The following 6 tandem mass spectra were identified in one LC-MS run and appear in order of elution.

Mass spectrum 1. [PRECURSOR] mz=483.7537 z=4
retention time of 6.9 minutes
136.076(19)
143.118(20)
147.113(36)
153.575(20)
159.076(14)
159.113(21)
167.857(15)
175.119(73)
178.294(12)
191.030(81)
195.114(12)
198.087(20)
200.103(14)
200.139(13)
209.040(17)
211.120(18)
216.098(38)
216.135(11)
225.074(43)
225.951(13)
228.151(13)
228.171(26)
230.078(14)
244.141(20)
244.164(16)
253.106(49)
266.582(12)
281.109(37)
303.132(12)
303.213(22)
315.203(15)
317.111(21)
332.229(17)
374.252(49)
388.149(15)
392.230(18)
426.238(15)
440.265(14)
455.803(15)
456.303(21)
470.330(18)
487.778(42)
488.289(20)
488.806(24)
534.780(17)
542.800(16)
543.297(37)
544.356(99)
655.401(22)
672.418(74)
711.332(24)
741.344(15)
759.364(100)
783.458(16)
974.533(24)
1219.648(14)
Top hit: KSVQSGGDAQSSQQGLAKR (99%)
PTMs: none; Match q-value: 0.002; Protein match: Peptidoglycan-associated protein (pal, A0A0K2GHI3)
Annotation: 175.119: y1, 198.087: internal QS-H2O, 200.103: internal AQ, 200.139: internal AK, 216.098: internal QS, 216.135: b2, 230.078: internal GGD, 303.132: internal QSS, 303.213: y2, 315.203: b3, 317.111: internal SGGD, 374.252: y3, 392.230: y7-NH3(2+), 426.238: b4-NH3, 487.778: y9(2+), 542.800: y10-H2O(2+), 544.356: y5, 672.418: y6, 759.364: b8, 974.533: y9

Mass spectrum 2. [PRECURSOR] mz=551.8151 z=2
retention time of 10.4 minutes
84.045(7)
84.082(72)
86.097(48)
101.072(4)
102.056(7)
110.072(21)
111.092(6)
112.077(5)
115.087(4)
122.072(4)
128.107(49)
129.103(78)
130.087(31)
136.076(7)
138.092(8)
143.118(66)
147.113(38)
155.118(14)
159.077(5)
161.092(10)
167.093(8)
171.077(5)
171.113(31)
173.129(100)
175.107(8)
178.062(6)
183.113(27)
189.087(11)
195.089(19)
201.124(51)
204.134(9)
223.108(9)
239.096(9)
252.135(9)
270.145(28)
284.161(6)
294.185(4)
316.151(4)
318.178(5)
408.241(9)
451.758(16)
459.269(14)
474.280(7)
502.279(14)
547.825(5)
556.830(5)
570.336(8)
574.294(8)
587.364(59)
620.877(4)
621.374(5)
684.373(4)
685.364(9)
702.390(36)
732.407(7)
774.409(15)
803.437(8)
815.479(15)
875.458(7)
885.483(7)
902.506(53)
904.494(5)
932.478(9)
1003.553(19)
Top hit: VTSLDIRGNK (99%)
PTMs: none; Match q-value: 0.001; Protein match: Outer membrane protein assembly factor BamA (NITMOv2_3540, A0A0K2GH52)
Annotation: 84.082: K-NH3 immonium, 86.097: L/I immonium, 129.103: y1-H2O, 130.087: y1-NH3, 147.113: y1, 161.092: internal TS-CO, 171.077: internal TS-H2O, 173.129: a2, 183.113: b2-H2O, 189.087: internal TS, 201.124: b2, 270.145: b3-H2O, 294.185: y5(2+), 316.151: internal SLD, 318.178: y3, 408.241: y7(2+), 451.758: y8(2+), 474.280: y4, 502.279: y9(2+), 570.336: y5-NH3, 587.364: y5, 684.373: y6-H2O, 685.364: y6-NH3, 702.390: y6, 815.479: y7, 885.483: y8-NH3, 902.506: y8, 1003.553: y9

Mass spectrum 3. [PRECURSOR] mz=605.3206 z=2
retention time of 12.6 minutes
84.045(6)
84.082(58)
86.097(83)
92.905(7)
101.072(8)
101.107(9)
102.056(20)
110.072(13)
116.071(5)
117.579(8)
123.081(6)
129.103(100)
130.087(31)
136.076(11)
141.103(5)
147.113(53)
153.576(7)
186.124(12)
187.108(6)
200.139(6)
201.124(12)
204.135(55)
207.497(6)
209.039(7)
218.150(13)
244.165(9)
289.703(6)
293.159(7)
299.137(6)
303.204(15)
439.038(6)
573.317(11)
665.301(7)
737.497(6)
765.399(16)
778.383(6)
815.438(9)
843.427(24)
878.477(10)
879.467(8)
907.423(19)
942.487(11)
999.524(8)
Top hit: RYM[+15.9949]PTIEVGK (99%)
PTMs: oxidation on M3; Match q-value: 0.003; Protein match: Rhamnogalacturonan lyase domain-containing protein (NITMOv2_3655, A0A0K2GHF5)
Annotation: 84.045: E-H2O immonium, 84.082: K-NH3 immonium, 86.097: L/I immonium, 101.107: K immonium, 102.056: E immonium, 129.103: y1-H2O, 130.087: y1-NH3, 136.076: Y immonium, 147.113: y1, 186.124: y2-H2O, 187.108: y2-NH3, 204.135: y2, 303.204: y3, 573.317: precursor-CH4SO(2+), 665.301: b5, 778.383: b6, 843.427: b7-CH4SO, 907.423: b7, 999.524: b9-CH4SO

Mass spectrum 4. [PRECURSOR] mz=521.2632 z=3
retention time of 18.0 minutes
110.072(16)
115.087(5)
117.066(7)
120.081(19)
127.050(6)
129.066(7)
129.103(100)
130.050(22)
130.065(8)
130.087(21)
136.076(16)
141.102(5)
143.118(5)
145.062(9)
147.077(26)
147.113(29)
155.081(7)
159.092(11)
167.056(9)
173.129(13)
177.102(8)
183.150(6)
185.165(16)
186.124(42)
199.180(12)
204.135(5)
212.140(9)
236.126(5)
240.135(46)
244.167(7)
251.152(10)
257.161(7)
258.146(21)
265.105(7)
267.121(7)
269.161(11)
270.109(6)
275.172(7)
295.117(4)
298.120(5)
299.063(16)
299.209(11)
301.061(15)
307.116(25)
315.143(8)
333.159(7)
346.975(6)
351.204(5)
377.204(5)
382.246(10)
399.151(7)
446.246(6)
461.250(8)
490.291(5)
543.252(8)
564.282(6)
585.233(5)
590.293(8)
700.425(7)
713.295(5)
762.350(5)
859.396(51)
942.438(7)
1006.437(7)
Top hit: GSLLGKM[+15.9949]PGDEWQK (99%)
PTMs: oxidation on M7; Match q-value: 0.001; Protein match: 1,4-alpha-glucan branching enzyme GlgB (glgB, A0A0K2GH17)
Annotation: 117.066: a2, 127.050: b2-H2O, 129.103: y1-H2O, 130.087: y1-NH3, 145.062: b2, 147.113: y1, 159.092: W immonium, 240.135: b3-H2O, 257.161: y2-H2O, 258.146: b3, 270.109: internal PGD, 275.172: y2, 299.209: internal LGK, 333.159: internal GKM[+15.9949], 399.151: internal PGDE, 446.246: internal LGKM[+15.9949], 461.250: y3, 585.233: internal PGDEW, 590.293: y4, 713.295: internal PGDEWQ, 762.350: y6, 859.396: y7, 942.438: y8-CH4SO, 1006.437: y8

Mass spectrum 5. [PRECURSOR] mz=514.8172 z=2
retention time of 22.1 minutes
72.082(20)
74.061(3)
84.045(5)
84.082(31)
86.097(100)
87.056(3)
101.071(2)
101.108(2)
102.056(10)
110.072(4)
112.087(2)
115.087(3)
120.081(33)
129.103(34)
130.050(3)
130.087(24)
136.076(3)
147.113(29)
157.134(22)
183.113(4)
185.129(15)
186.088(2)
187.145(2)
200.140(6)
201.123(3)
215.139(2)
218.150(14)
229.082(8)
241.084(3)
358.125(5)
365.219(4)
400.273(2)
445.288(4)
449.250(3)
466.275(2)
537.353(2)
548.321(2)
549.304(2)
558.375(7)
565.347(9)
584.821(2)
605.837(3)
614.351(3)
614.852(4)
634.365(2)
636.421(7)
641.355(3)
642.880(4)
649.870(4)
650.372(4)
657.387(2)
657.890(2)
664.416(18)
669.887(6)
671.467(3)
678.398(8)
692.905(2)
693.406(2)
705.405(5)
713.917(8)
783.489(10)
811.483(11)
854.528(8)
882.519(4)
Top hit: [-17.0265]-QVRVVVFAK (99%)
PTMs: cyclisation to pyroglutamate on the N-terminus; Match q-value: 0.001; Protein match: Large ribosomal subunit protein uL1 (rplA, A0A0K2G9K8)
Annotation: 72.082: V immonium, 84.045: a1, 84.082: K-NH3 immonium, 101.071: Q immonium, 101.108: K immonium, 112.087: R-NH3 immonium, 120.081: F immonium, 129.103: y1-H2O, 130.087: y1-NH3, 147.113: y1, 183.113: a2, 200.140: y2-H2O, 201.123: y2-NH3, 218.150: y2, 365.219: y3, 449.250: b4-NH3, 466.275: b4, 537.353: a5, 548.321: b5-NH3, 565.347: b5, 636.421: a6, 664.416: b6, 783.489: a7, 811.483: b7, 854.528: a8, 882.519: b8

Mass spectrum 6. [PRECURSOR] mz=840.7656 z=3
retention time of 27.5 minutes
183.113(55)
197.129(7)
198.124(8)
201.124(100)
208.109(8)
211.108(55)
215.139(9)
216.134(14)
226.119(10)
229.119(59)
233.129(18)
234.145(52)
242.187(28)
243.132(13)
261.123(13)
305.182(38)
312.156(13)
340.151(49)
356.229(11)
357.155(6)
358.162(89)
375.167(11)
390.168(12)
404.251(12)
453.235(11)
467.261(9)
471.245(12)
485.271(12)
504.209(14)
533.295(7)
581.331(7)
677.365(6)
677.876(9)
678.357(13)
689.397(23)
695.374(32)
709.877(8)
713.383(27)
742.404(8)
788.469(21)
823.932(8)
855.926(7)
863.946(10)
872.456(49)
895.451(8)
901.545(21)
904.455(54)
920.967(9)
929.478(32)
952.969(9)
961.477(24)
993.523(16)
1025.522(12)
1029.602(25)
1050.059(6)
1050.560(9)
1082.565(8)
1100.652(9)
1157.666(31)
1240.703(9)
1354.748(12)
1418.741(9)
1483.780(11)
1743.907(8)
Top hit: EVELKNPYENM[+15.9949]GAQLVREVASK (99%)
PTMs: oxidation on M11; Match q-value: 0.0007; Protein match: Chaperonin GroEL (groEL, A0A0K2G9S5)
Annotation: 201.124: a2, 211.108: b2-H2O, 215.139: internal EL-CO, 216.134: y2-H2O, 229.119: b2, 233.129: internal PY-CO, 234.145: y2, 242.187: internal LK, 243.132: internal EL, 261.123: internal PY, 305.182: y3, 340.151: b3-H2O, 356.229: internal LKN, 358.162: b3, 375.167: internal NPY, 390.168: internal PYE, 404.251: y4, 453.235: b4-H2O, 471.245: b4, 485.271: internal ELKN, 504.209: internal NPYE, 533.295: y5, 581.331: b5-H2O, 677.876: y13-CH4SO(2+), 689.397: y6, 695.374: b6-H2O, 709.877: y13(2+), 713.383: b6, 788.469: y7, 823.932: y15-CH4SO(2+), 855.926: y15(2+), 872.456: y16-CH4SO(2+), 895.451: y16-H2O(2+), 901.545: y8, 904.455: y16(2+), 929.478: y17-CH4SO(2+), 952.969: y17-NH3(2+), 961.477: y17(2+), 993.523: y18-CH4SO(2+), 1025.522: y18(2+), 1029.602: y9, 1100.652: y10, 1157.666: y11, 1240.703: y12-CH4SO, 1354.748: y13-CH4SO, 1418.741: y13, 1483.780: y14-CH4SO, 1743.907: y16-CH4SO

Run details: Taxon: Nitrospira moscoviensis. Proteolytic enzyme: trypsin. Spectra were acquired on Q Exactive.